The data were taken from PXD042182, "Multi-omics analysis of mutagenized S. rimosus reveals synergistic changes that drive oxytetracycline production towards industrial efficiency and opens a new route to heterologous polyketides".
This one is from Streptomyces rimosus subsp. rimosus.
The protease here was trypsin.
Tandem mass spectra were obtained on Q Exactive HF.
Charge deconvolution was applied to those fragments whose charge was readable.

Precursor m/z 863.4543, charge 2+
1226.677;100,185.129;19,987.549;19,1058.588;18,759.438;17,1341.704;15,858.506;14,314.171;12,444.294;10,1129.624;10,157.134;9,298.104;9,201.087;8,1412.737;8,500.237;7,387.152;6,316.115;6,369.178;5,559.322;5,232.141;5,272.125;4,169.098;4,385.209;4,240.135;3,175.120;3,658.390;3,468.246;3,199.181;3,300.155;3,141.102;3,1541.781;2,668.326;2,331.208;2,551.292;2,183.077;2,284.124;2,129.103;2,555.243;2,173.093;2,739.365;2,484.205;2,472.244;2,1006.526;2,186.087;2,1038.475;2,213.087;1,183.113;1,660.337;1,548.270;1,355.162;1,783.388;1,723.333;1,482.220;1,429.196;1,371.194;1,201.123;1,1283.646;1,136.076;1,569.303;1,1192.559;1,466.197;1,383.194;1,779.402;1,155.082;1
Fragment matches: 175.120 y1; 232.141 y2; 331.208 y3; 444.294 y4; 559.322 y5; 658.390 y6; 759.438 y7; 858.506 y8; 987.549 y9; 1058.588 y10; 1129.624 y11; 1226.677 y12; 1341.704 y13; 1412.737 y14; 1541.781 y15; 185.129 b2; 314.171 b3; 385.209 b4; 500.237 b5; 668.326 b7; 739.365 b8; 157.134 a2; 472.244 a5; 141.102 PA-28 internal; 169.098 PA internal; 173.093 AE-28 internal; 183.077 AE-18 internal; 183.113 VT-18 internal; 201.087 AE internal; 201.123 VT internal; 213.087 DP internal; 240.135 PAA internal; 272.125 AEA internal; 284.124 ADP internal; 298.104 EAD-18 internal; 300.155 AEV internal; 316.115 EAD internal; 355.162 ADPA internal; 369.178 PAAE internal; 371.194 AAEV internal; 387.152 AEAD internal; 468.246 PAAEV internal
Leading candidate: LAEADPAAEVTVDLVGR [0.99]
Modified residues: none
Theoretical neutral mass: 1724.8945 Da
Share of listed intensity explained: 91%
Cleavages seen: 15 of 16
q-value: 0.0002
Protein match: 3-isopropylmalate dehydratase small subunit (leuD2, A0ABY3YZF8)
Neutral mass: 1724.894 Da
Order not fixed by the main ion series: L1-A2